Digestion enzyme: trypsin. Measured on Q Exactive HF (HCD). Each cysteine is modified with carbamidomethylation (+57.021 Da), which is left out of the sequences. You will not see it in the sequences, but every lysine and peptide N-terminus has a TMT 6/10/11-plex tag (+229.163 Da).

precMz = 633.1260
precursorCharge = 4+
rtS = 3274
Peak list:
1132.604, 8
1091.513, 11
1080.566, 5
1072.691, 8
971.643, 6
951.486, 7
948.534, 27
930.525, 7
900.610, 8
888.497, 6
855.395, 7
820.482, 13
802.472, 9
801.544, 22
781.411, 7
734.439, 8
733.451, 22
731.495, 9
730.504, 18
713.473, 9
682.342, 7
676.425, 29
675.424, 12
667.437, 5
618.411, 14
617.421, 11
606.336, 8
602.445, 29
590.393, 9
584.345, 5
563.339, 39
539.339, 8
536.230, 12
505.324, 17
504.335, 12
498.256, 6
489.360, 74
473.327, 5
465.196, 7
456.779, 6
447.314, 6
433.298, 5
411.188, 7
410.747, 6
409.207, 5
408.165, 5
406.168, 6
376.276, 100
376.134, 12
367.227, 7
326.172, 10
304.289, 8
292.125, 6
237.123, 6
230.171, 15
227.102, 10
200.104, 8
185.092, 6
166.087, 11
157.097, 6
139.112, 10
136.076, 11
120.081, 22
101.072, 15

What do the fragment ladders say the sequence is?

The precursor, m/z 633.1260 with charge state 4+, has neutral mass 2528.475 Da.

y ions, from the C-terminus, starting at water plus a proton (19.018):
y1 376.276: +357.258 = K(+229.16)
y2 489.360: +113.084 = L/I
y3 602.445: +113.085 = L/I
y4 730.504: +128.059 = Q
y5 801.544: +71.040 = A
y6 900.610: +99.066 = V
y7 971.643: +71.033 = A
y8 1072.691: +101.048 = T
From the last y ion to the intact peptide (MH+): 1456.79 = a gap of unknown composition

b ions: N-terminus first, starting mass one proton (1.007):
b? 563.339: +562.332 = a gap of unknown composition
b? 676.425: +113.086 = L/I
b? 733.451: +57.026 = G
b? 820.482: +87.031 = S
b? 948.534: +128.052 = Q

From b 948.534, y 1072.691 and the neutral mass: 509.26 = a gap of unknown composition

Together the steps give <gap 562.332>LGSQ<gap 509.26>TAVAQLLK, with each open stretch written as its mass. I and L are not distinguished.

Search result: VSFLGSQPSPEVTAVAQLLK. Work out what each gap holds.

(+229.16)-VSF weighs 562.332, for the gap of 562.332.
PSPEV weighs 509.249, for the gap of 509.26.
The whole peptide comes to 2528.462 Da, against 2528.475 measured.

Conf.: 99%
Fragment assignments: 101.072 immonium Q, 120.081 immonium F, 157.097 internal PS-CO, 185.092 internal PS, 200.104 internal AQ, 227.102 internal PE, 230.171 cleaved tag, 326.172 internal PEV, 376.276 y1, 411.188 internal PSPE, 489.360 y2, 498.256 internal PEVTA, 563.339 b3, 602.445 y3, 676.425 b4, 713.473 y4-NH3, 730.504 y4, 733.451 b5, 734.439 y12-NH3 2+, 801.544 y5, 802.472 b6-H2O, 820.482 b6, 900.610 y6, 930.525 b7-H2O, 948.534 b7, 971.643 y7, 1072.691 y8